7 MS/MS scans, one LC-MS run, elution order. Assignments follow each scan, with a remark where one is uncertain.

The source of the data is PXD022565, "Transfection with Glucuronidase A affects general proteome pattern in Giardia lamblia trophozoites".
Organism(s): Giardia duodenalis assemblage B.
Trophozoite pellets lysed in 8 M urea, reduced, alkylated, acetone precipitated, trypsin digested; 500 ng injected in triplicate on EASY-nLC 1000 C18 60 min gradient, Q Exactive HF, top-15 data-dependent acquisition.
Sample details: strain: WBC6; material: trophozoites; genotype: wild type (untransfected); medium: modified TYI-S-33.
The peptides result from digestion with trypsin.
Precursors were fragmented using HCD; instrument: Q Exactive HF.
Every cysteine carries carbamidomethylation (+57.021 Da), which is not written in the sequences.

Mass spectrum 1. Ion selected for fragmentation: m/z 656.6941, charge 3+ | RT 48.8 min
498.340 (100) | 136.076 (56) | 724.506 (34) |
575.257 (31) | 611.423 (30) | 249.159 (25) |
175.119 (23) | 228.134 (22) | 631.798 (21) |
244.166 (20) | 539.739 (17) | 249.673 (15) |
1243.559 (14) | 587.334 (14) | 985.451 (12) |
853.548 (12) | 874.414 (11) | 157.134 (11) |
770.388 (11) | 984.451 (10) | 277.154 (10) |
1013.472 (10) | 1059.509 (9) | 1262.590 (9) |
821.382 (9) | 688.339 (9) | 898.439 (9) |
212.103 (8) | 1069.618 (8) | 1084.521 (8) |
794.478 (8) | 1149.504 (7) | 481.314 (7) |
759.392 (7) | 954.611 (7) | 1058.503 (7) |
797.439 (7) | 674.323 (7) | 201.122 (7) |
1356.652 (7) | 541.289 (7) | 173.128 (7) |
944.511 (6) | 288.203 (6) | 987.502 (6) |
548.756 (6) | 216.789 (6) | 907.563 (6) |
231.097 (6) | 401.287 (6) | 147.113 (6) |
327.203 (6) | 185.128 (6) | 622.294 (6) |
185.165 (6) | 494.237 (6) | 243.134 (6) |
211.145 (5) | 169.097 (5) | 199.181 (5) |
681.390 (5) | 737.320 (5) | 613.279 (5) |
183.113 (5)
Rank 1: IYAGHDLQDTELLPLLR with an M+1 precursor (99%)
Explained intensity: 54%
Annotation:
498.340 (100) (y4) | 136.076 (56) (immonium Y) | 724.506 (34) (y6) |
575.257 (31) (none) | 611.423 (30) (y5) | 249.159 (25) (a2) |
175.119 (23) (y1) | 228.134 (22) (none) | 631.798 (21) (none) |
244.166 (20) (none) | 539.739 (17) (none) | 249.673 (15) (y4^2) |
1243.559 (14) (b11) | 587.334 (14) (none) | 985.451 (12) (none) |
853.548 (12) (y7) | 874.414 (11) (none) | 157.134 (11) (none) |
770.388 (11) (b7) | 984.451 (10) (none) | 277.154 (10) (b2) |
1013.472 (10) (b9) | 1059.509 (9) (none) | 1262.590 (9) (none) |
821.382 (9) (none) | 688.339 (9) (none) | 898.439 (9) (b8) |
212.103 (8) (none) | 1069.618 (8) (y9) | 1084.521 (8) (none) |
794.478 (8) (none) | 1149.504 (7) (none) | 481.314 (7) (y4-17) |
759.392 (7) (none) | 954.611 (7) (y8) | 1058.503 (7) (none) |
797.439 (7) (none) | 674.323 (7) (none) | 201.122 (7) (none) |
1356.652 (7) (b12) | 541.289 (7) (none) | 173.128 (7) (none) |
944.511 (6) (none) | 288.203 (6) (y2) | 987.502 (6) (none) |
548.756 (6) (b10-18^2) | 216.789 (6) (none) | 907.563 (6) (none) |
231.097 (6) (TE internal) | 401.287 (6) (y3) | 147.113 (6) (none) |
327.203 (6) (none) | 185.128 (6) (none) | 622.294 (6) (b11^2) |
185.165 (6) (none) | 494.237 (6) (HDLQ internal) | 243.134 (6) (EL internal) |
211.145 (5) (LP internal) | 169.097 (5) (none) | 199.181 (5) (none) |
681.390 (5) (none) | 737.320 (5) (none) | 613.279 (5) (b11-18^2) |
183.113 (5) (none)

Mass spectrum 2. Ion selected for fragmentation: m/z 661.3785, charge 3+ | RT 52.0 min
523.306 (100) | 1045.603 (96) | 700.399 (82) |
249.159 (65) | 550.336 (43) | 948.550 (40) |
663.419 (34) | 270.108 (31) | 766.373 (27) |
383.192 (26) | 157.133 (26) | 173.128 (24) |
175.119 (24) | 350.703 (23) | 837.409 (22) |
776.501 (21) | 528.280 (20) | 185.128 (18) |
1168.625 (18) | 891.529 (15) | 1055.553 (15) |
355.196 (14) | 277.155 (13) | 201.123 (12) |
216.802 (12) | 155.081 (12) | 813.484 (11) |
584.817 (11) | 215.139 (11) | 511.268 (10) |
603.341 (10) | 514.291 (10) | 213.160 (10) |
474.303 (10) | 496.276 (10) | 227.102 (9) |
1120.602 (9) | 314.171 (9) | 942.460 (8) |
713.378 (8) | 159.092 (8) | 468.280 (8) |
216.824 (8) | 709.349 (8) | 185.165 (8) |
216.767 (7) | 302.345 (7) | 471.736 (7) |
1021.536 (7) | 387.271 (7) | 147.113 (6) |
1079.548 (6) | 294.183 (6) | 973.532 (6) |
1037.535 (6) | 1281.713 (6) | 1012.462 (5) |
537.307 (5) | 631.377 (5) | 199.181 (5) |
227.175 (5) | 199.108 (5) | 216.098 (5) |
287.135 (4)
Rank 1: FKVDHDISLIIPEVLSR with an M+1 precursor (99%)
Explained intensity: 23%
Annotation:
523.306 (100) (none) | 1045.603 (96) (none) | 700.399 (82) (y6) |
249.159 (65) (none) | 550.336 (43) (none) | 948.550 (40) (none) |
663.419 (34) (none) | 270.108 (31) (none) | 766.373 (27) (none) |
383.192 (26) (none) | 157.133 (26) (none) | 173.128 (24) (none) |
175.119 (24) (y1) | 350.703 (23) (y6^2) | 837.409 (22) (none) |
776.501 (21) (none) | 528.280 (20) (b9^2) | 185.128 (18) (none) |
1168.625 (18) (b10) | 891.529 (15) (none) | 1055.553 (15) (b9) |
355.196 (14) (none) | 277.155 (13) (none) | 201.123 (12) (none) |
216.802 (12) (none) | 155.081 (12) (none) | 813.484 (11) (y7) |
584.817 (11) (b10^2) | 215.139 (11) (none) | 511.268 (10) (none) |
603.341 (10) (y5) | 514.291 (10) (none) | 213.160 (10) (none) |
474.303 (10) (y4) | 496.276 (10) (none) | 227.102 (9) (none) |
1120.602 (9) (none) | 314.171 (9) (b5^2) | 942.460 (8) (b8) |
713.378 (8) (none) | 159.092 (8) (none) | 468.280 (8) (none) |
216.824 (8) (none) | 709.349 (8) (none) | 185.165 (8) (none) |
216.767 (7) (none) | 302.345 (7) (none) | 471.736 (7) (b8^2) |
1021.536 (7) (none) | 387.271 (7) (none) | 147.113 (6) (none) |
1079.548 (6) (none) | 294.183 (6) (none) | 973.532 (6) (none) |
1037.535 (6) (b9-18) | 1281.713 (6) (b11) | 1012.462 (5) (none) |
537.307 (5) (none) | 631.377 (5) (none) | 199.181 (5) (none) |
227.175 (5) (none) | 199.108 (5) (none) | 216.098 (5) (none) |
287.135 (4) (none)

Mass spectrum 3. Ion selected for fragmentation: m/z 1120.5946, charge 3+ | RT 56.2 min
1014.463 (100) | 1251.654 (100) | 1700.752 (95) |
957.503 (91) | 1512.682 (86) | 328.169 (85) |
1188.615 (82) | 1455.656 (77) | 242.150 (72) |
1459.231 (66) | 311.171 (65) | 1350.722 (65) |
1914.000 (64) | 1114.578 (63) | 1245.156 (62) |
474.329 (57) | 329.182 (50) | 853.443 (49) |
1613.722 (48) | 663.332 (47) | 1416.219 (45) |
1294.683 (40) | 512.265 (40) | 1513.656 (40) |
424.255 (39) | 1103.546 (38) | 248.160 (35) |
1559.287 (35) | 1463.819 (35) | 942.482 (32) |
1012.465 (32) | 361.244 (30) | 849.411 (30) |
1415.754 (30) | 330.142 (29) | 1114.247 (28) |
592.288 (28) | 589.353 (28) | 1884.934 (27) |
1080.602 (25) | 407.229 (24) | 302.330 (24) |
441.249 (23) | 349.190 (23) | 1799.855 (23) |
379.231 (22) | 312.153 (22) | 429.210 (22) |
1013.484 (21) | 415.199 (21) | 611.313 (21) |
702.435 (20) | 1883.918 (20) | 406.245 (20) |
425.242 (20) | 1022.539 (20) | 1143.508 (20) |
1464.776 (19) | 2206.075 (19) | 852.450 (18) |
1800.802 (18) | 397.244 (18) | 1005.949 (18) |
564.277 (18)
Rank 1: QISISGGQVLGIYEPESHLVGNSQYLDLLTK with an M+1 precursor (99%)
Explained intensity: 56%
Annotation:
1014.463 (100) (none) | 1251.654 (100) (y11) | 1700.752 (95) (none) |
957.503 (91) (y17^2) | 1512.682 (86) (none) | 328.169 (85) (none) |
1188.615 (82) (y21^2) | 1455.656 (77) (none) | 242.150 (72) (b2) |
1459.231 (66) (y27^2) | 311.171 (65) (b3-18) | 1350.722 (65) (y12) |
1914.000 (64) (y17) | 1114.578 (63) (precursor-17^3) | 1245.156 (62) (y22^2) |
474.329 (57) (y4) | 329.182 (50) (b3) | 853.443 (49) (b9-17) |
1613.722 (48) (none) | 663.332 (47) (none) | 1416.219 (45) (none) |
1294.683 (40) (y23^2) | 512.265 (40) (b5-17) | 1513.656 (40) (none) |
424.255 (39) (b4-18) | 1103.546 (38) (y19^2) | 248.160 (35) (y2) |
1559.287 (35) (y29^2) | 1463.819 (35) (y13) | 942.482 (32) (none) |
1012.465 (32) (none) | 361.244 (30) (y3) | 849.411 (30) (none) |
1415.754 (30) (y26^2) | 330.142 (29) (NSQ internal) | 1114.247 (28) (precursor-18^3) |
592.288 (28) (none) | 589.353 (28) (y5) | 1884.934 (27) (none) |
1080.602 (25) (y9) | 407.229 (24) (none) | 302.330 (24) (none) |
441.249 (23) (none) | 349.190 (23) (none) | 1799.855 (23) (none) |
379.231 (22) (none) | 312.153 (22) (b3-17) | 429.210 (22) (none) |
1013.484 (21) (none) | 415.199 (21) (none) | 611.313 (21) (none) |
702.435 (20) (y6) | 1883.918 (20) (none) | 406.245 (20) (none) |
425.242 (20) (b4-17) | 1022.539 (20) (none) | 1143.508 (20) (none) |
1464.776 (19) (none) | 2206.075 (19) (y19) | 852.450 (18) (b9-18) |
1800.802 (18) (none) | 397.244 (18) (none) | 1005.949 (18) (none) |
564.277 (18) (PESHL internal)

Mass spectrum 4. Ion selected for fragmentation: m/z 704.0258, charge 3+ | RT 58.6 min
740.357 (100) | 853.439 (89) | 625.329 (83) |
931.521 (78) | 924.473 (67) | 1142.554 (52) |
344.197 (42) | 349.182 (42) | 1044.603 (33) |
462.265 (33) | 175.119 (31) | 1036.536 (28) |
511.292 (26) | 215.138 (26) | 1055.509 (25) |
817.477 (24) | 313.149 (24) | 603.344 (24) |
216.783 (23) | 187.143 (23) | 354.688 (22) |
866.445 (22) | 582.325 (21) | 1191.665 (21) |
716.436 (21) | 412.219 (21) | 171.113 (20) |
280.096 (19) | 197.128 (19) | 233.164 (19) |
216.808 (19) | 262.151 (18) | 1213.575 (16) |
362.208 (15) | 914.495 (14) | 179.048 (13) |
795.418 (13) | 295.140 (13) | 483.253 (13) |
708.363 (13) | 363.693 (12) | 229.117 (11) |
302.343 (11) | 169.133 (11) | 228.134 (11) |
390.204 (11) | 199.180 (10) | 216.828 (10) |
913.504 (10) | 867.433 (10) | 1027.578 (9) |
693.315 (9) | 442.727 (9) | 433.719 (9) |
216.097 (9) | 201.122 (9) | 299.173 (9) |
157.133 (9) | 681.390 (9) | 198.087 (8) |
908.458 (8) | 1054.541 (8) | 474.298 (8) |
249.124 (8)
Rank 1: VAPSQVVNTASMALDYLSSR with an M+1 precursor (99%)
Explained intensity: 52%
Annotation:
740.357 (100) (y6) | 853.439 (89) (y7) | 625.329 (83) (y5) |
931.521 (78) (none) | 924.473 (67) (y8) | 1142.554 (52) (y10) |
344.197 (42) (none) | 349.182 (42) (y3) | 1044.603 (33) (none) |
462.265 (33) (y4) | 175.119 (31) (y1) | 1036.536 (28) (b11-18) |
511.292 (26) (none) | 215.138 (26) (none) | 1055.509 (25) (y9) |
817.477 (24) (none) | 313.149 (24) (PSQ internal) | 603.344 (24) (none) |
216.783 (23) (none) | 187.143 (23) (none) | 354.688 (22) (none) |
866.445 (22) (none) | 582.325 (21) (b6) | 1191.665 (21) (none) |
716.436 (21) (none) | 412.219 (21) (PSQV internal) | 171.113 (20) (b2) |
280.096 (19) (none) | 197.128 (19) (none) | 233.164 (19) (none) |
216.808 (19) (none) | 262.151 (18) (y2) | 1213.575 (16) (y11) |
362.208 (15) (none) | 914.495 (14) (none) | 179.048 (13) (none) |
795.418 (13) (none) | 295.140 (13) (PSQ-18 internal) | 483.253 (13) (b5) |
708.363 (13) (none) | 363.693 (12) (none) | 229.117 (11) (LD internal) |
302.343 (11) (none) | 169.133 (11) (none) | 228.134 (11) (QV internal) |
390.204 (11) (none) | 199.180 (10) (none) | 216.828 (10) (none) |
913.504 (10) (none) | 867.433 (10) (none) | 1027.578 (9) (none) |
693.315 (9) (none) | 442.727 (9) (none) | 433.719 (9) (none) |
216.097 (9) (SQ internal) | 201.122 (9) (LS internal) | 299.173 (9) (none) |
157.133 (9) (none) | 681.390 (9) (b7) | 198.087 (8) (SQ-18 internal) |
908.458 (8) (none) | 1054.541 (8) (b11) | 474.298 (8) (none) |
249.124 (8) (none)

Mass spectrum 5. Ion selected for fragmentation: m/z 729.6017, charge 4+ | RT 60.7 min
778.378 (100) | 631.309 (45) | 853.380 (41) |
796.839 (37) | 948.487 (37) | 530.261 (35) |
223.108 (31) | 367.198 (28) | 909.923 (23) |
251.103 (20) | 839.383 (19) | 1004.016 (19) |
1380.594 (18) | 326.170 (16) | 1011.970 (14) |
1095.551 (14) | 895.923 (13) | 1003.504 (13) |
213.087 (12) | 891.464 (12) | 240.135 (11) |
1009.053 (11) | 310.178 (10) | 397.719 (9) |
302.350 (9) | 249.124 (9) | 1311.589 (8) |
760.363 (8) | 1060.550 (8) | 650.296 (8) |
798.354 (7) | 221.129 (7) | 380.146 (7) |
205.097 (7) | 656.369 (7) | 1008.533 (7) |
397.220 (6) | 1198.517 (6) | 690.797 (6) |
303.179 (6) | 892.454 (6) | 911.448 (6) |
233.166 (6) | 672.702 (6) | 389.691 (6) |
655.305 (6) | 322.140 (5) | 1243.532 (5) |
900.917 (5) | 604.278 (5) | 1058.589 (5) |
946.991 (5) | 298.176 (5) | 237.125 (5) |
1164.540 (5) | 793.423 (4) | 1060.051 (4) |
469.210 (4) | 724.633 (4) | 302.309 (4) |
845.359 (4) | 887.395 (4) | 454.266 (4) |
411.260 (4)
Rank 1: SYEKFDDMNLHPDLLFGIFTYGYK with an M+2 precursor (99%)
Explained intensity: 69%
Annotation:
778.378 (100) (y6) | 631.309 (45) (y5) | 853.380 (41) (b14^2) |
796.839 (37) (b13^2) | 948.487 (37) (y8) | 530.261 (35) (y4) |
223.108 (31) (a2) | 367.198 (28) (y3) | 909.923 (23) (b15^2) |
251.103 (20) (b2) | 839.383 (19) (none) | 1004.016 (19) (none) |
1380.594 (18) (b11) | 326.170 (16) (PDL internal) | 1011.970 (14) (b17^2) |
1095.551 (14) (y9) | 895.923 (13) (none) | 1003.504 (13) (none) |
213.087 (12) (PD internal) | 891.464 (12) (y7) | 240.135 (11) (none) |
1009.053 (11) (none) | 310.178 (10) (y2) | 397.719 (9) (none) |
302.350 (9) (none) | 249.124 (9) (FT internal) | 1311.589 (8) (none) |
760.363 (8) (y6-18) | 1060.550 (8) (none) | 650.296 (8) (none) |
798.354 (7) (none) | 221.129 (7) (FT-28 internal) | 380.146 (7) (b3) |
205.097 (7) (FG internal) | 656.369 (7) (none) | 1008.533 (7) (none) |
397.220 (6) (none) | 1198.517 (6) (none) | 690.797 (6) (b11^2) |
303.179 (6) (none) | 892.454 (6) (none) | 911.448 (6) (none) |
233.166 (6) (none) | 672.702 (6) (none) | 389.691 (6) (y6^2) |
655.305 (6) (b5) | 322.140 (5) (TYG internal) | 1243.532 (5) (b10) |
900.917 (5) (b15-18^2) | 604.278 (5) (none) | 1058.589 (5) (none) |
946.991 (5) (none) | 298.176 (5) (none) | 237.125 (5) (none) |
1164.540 (5) (none) | 793.423 (4) (none) | 1060.051 (4) (none) |
469.210 (4) (FTYG internal) | 724.633 (4) (none) | 302.309 (4) (none) |
845.359 (4) (none) | 887.395 (4) (none) | 454.266 (4) (none) |
411.260 (4) (none)

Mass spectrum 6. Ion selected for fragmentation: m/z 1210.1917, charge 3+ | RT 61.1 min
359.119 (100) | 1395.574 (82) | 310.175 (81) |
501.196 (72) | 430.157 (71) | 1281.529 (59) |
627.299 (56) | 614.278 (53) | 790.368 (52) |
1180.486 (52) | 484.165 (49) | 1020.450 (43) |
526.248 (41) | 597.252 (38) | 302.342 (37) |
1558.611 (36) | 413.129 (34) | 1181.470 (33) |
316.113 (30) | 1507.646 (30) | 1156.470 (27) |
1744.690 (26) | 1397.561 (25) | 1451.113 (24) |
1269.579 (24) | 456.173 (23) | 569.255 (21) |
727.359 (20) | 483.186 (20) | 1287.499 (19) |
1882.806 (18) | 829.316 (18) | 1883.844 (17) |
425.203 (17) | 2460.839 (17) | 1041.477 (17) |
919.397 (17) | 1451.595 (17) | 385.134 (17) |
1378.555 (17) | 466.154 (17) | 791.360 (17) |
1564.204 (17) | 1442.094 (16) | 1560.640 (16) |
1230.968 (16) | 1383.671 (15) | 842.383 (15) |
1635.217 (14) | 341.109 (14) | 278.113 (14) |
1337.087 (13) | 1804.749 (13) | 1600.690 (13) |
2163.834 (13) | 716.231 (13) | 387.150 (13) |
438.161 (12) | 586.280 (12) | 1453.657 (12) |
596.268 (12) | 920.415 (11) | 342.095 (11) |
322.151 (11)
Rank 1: NDEAALIDLVIHCSSEDWYN[Deamidated]TCTEYTTDYK with an M+1 precursor (70%); alternatively NDEAALIDLVIHCSSEDWYNTCTEYTTDYK with an M+2 precursor (20%)
Either deamidation, or the instrument picked a heavier isotope.
Annotation for the leading candidate:
359.119 (100) (b3) | 1395.574 (82) (none) | 310.175 (81) (y2) |
501.196 (72) (b5) | 430.157 (71) (b4) | 1281.529 (59) (y10) |
627.299 (56) (y5) | 614.278 (53) (b6) | 790.368 (52) (y6) |
1180.486 (52) (y9) | 484.165 (49) (b5-17) | 1020.450 (43) (y8) |
526.248 (41) (y4) | 597.252 (38) (b6-17) | 302.342 (37) (none) |
1558.611 (36) (none) | 413.129 (34) (b4-17) | 1181.470 (33) (none) |
316.113 (30) (DEA internal) | 1507.646 (30) (y24^2) | 1156.470 (27) (none) |
1744.690 (26) (none) | 1397.561 (25) (none) | 1451.113 (24) (y23^2) |
1269.579 (24) (none) | 456.173 (23) (none) | 569.255 (21) (none) |
727.359 (20) (b7) | 483.186 (20) (b5-18) | 1287.499 (19) (y20^2) |
1882.806 (18) (none) | 829.316 (18) (none) | 1883.844 (17) (none) |
425.203 (17) (y3) | 2460.839 (17) (none) | 1041.477 (17) (none) |
919.397 (17) (y7) | 1451.595 (17) (none) | 385.134 (17) (none) |
1378.555 (17) (y11-18) | 466.154 (17) (none) | 791.360 (17) (none) |
1564.204 (17) (y25^2) | 1442.094 (16) (y23-18^2) | 1560.640 (16) (none) |
1230.968 (16) (y19^2) | 1383.671 (15) (none) | 842.383 (15) (b8) |
1635.217 (14) (y27^2) | 341.109 (14) (b3-18) | 278.113 (14) (none) |
1337.087 (13) (none) | 1804.749 (13) (none) | 1600.690 (13) (none) |
2163.834 (13) (y17) | 716.231 (13) (none) | 387.150 (13) (DEAA internal) |
438.161 (12) (none) | 586.280 (12) (a6) | 1453.657 (12) (none) |
596.268 (12) (b6-18) | 920.415 (11) (none) | 342.095 (11) (b3-17) |
322.151 (11) (none)

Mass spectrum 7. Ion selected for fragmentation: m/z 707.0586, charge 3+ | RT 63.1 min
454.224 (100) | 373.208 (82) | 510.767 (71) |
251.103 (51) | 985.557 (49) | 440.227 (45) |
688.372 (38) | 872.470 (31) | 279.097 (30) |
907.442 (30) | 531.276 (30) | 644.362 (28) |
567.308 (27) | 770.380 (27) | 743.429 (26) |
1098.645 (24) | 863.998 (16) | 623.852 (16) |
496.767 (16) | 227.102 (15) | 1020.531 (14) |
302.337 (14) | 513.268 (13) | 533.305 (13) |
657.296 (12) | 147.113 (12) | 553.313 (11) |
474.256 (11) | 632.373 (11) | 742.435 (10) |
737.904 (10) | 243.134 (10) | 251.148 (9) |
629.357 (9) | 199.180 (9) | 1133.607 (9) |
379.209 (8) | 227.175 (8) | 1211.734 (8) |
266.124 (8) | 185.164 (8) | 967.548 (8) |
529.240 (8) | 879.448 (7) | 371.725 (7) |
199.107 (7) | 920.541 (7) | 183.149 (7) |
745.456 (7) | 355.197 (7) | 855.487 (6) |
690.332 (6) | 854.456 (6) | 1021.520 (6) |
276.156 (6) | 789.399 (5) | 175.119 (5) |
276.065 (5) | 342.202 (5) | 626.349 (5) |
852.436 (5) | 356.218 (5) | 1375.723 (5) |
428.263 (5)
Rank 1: DYIHQLHLILEVLGTPEK with an M+1 precursor (99%)
Explained intensity: 82%; Protein's organism: Giardia duodenalis
Annotation:
454.224 (100) (b7^2) | 373.208 (82) (y3) | 510.767 (71) (b8^2) |
251.103 (51) (a2) | 985.557 (49) (y9) | 440.227 (45) (none) |
688.372 (38) (b11^2) | 872.470 (31) (y8) | 279.097 (30) (b2) |
907.442 (30) (b7) | 531.276 (30) (y5) | 644.362 (28) (y6) |
567.308 (27) (b9^2) | 770.380 (27) (b6) | 743.429 (26) (y7) |
1098.645 (24) (y10) | 863.998 (16) (y15^2) | 623.852 (16) (b10^2) |
496.767 (16) (none) | 227.102 (15) (PE internal) | 1020.531 (14) (b8) |
302.337 (14) (none) | 513.268 (13) (y5-18) | 533.305 (13) (none) |
657.296 (12) (b5) | 147.113 (12) (y1) | 553.313 (11) (none) |
474.256 (11) (y4) | 632.373 (11) (none) | 742.435 (10) (none) |
737.904 (10) (b12^2) | 243.134 (10) (LE internal) | 251.148 (9) (IH internal) |
629.357 (9) (none) | 199.180 (9) (LI-28 internal) | 1133.607 (9) (b9) |
379.209 (8) (IHQ internal) | 227.175 (8) (LI internal) | 1211.734 (8) (y11) |
266.124 (8) (HQ internal) | 185.164 (8) (none) | 967.548 (8) (y9-18) |
529.240 (8) (b4) | 879.448 (7) (a7) | 371.725 (7) (none) |
199.107 (7) (TP internal) | 920.541 (7) (y16^2) | 183.149 (7) (none) |
745.456 (7) (none) | 355.197 (7) (y3-18) | 855.487 (6) (y15-17^2) |
690.332 (6) (none) | 854.456 (6) (y8-18) | 1021.520 (6) (none) |
276.156 (6) (y2) | 789.399 (5) (none) | 175.119 (5) (none) |
276.065 (5) (none) | 342.202 (5) (LEV internal) | 626.349 (5) (y6-18) |
852.436 (5) (none) | 356.218 (5) (ILE internal) | 1375.723 (5) (none) |
428.263 (5) (none)